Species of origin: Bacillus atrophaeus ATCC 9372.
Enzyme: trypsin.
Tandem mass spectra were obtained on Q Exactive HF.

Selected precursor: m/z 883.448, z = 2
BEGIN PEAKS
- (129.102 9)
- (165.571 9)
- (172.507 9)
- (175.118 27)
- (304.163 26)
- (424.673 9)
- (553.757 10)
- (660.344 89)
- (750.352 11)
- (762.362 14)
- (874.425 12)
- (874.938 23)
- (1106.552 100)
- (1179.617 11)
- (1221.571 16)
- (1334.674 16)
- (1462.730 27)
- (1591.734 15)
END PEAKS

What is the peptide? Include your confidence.
FRQLDGVTVYGPEER (almost certain, 99%)

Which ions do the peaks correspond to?
175.118 y1, 304.163 y2, 660.344 b5, 750.352 y6, 874.425 p-18^2+, 874.938 p-17^2+, 1106.552 y10, 1179.617 b10, 1221.571 y11, 1334.674 y12, 1462.730 b13

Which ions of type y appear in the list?
y1, y2, y6, y10, y11 and y12.

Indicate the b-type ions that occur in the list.
b5, b10 and b13.

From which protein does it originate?
Cysteine desulfurase (BATR1942_14260, A0ABM5M154), residues 314 to 328.